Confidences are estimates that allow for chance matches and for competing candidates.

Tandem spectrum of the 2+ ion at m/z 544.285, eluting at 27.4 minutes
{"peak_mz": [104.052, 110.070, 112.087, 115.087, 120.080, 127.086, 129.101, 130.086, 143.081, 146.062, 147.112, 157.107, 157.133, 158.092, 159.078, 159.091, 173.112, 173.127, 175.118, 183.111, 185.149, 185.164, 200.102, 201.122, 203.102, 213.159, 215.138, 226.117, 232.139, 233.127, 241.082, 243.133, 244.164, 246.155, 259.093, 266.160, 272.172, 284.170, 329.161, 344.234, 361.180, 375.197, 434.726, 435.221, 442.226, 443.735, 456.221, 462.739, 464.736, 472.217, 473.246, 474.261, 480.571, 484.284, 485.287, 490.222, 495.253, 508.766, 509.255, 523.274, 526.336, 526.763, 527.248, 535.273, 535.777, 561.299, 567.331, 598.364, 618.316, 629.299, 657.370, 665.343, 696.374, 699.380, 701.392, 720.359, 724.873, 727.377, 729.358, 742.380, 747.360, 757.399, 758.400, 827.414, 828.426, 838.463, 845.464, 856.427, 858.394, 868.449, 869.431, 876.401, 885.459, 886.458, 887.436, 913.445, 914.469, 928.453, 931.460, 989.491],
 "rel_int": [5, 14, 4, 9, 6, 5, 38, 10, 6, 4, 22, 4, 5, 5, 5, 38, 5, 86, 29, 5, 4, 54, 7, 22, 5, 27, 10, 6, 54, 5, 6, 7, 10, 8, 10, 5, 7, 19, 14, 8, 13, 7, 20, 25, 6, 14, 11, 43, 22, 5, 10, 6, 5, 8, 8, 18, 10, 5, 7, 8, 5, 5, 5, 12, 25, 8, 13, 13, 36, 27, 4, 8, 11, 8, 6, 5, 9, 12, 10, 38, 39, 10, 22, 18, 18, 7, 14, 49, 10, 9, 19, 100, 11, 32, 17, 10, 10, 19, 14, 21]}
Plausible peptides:
1. AAWIREEGR: firm, 99%
Formula: C47H74N16O14
Calculated monoisotopic mass: 1086.5570 Da
Intensity explained: 28%
Cleavages seen: 7 of 8
Precursor neutral mass: 1086.555 Da
Order taken from the database: I4-R5
Assigned peaks:
| m/z | ion |
|---|---|
| 232.14 | y_2 |
| 856.43 | b_7 |
| 742.38 | y_6-NH3 |
| 159.09 | imm. W |
| 175.12 | y_1 |
| 629.30 | y_5-NH3 |
| 464.74 | y_7-NH3++ |
| 928.45 | y_7-NH3 |
| 490.22 | y_4 |
| 828.43 | a_7 |
| 329.16 | b_3 |
| 361.18 | y_3 |
| 727.38 | b_6 |
| 535.27 | p-H2O++ |
| 885.46 | a_8 |
| 473.25 | y_7++ |
| 913.45 | b_8 |
| 115.09 | a_2 |
| 143.08 | b_2 |
| 508.77 | y_8++ |
| 472.22 | y_4-H2O |
| 158.09 | y_1-NH3 |
| 157.11 | y_1-H2O |
| 112.09 | imm. R-NH3 |

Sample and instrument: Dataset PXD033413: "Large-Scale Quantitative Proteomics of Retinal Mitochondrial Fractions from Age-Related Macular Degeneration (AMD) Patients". The sample analysed here came from Homo sapiens. Conditions of this sample: material: retinal pigment epithelium, organelle-enriched fraction; clinical group: no AMD (Minnesota Grading System stage 1). The sample was digested using trypsin. Mass spectrometer used: Orbitrap Fusion Lumos.